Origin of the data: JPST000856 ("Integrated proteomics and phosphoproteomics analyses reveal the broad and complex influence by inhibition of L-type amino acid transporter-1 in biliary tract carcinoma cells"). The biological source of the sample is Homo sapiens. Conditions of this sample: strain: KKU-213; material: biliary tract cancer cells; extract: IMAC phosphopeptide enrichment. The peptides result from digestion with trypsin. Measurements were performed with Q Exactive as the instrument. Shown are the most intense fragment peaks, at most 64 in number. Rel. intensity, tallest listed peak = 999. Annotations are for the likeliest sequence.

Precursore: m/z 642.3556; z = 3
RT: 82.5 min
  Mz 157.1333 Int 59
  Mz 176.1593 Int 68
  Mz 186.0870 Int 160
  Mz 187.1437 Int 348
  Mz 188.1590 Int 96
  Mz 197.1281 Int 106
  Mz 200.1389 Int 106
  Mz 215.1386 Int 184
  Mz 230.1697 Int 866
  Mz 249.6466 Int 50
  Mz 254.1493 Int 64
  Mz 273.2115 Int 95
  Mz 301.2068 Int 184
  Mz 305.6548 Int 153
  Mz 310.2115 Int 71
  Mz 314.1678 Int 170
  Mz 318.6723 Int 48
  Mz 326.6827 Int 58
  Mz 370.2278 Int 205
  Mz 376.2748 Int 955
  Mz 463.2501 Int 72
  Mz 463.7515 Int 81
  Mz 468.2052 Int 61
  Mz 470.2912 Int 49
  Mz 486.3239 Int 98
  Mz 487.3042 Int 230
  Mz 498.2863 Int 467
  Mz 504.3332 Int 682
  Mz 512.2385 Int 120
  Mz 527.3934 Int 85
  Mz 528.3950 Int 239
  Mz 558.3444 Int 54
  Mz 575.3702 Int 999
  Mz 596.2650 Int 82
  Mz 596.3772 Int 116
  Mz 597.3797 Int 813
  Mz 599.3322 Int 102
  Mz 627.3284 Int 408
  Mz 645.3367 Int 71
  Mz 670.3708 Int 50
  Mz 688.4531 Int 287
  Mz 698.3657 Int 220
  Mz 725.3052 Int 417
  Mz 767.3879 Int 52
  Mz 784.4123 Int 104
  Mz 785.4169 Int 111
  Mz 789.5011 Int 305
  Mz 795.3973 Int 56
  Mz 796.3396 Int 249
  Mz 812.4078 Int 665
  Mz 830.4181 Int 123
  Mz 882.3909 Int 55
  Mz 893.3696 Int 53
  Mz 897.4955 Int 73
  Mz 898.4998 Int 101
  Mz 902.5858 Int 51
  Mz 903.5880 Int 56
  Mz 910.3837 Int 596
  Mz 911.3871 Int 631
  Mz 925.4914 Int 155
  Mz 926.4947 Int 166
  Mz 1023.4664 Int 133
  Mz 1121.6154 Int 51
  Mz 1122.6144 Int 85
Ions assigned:
ion	m/z
y1 +K(tmt)	376.2748
y2 +Q	504.3332
y3 +A	575.3702
y4 +L	688.4531
y5 +T	789.5011
y6 +L	902.5858
b1 +(tmt)-A	301.2068
b2 +S(ph)	468.2052
b3 +Q	596.2650
b4 +E	725.3052
b5 +A	796.3396
b6 +N	910.3837
b7 +L	1023.4664
y2-H2O	486.3239
y2-NH3	487.3042
y3-NH3	558.3444
b2-H3PO4	370.2278
b3-H3PO4	498.2863
b4-H3PO4	627.3284
b5-H3PO4	698.3657
b6-H3PO4	812.4078
b7-H3PO4	925.4914
a1	273.2115
a6	882.3909
int AN	186.0870
int LT-CO	187.1437
int LT-H2O	197.1281
int LT	215.1386
intact tag	230.1697
y6 iso1	903.5880
b6 iso1	911.3871
b7-H3PO4 iso1	926.4947
Interpretation: (tmt)-AS(ph)QEANLLTLAQK(tmt) (confidence 99%)
Chemical formula: C75[13C]8H144N19[15N]2O28P
Calculated mass: 1924.0436 Da
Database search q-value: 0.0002
Source protein: Mitotic deacetylase-associated SANT domain protein (MIDEAS, Q6PJG2)
Residues: 460-472
Order not shown by the fragments: none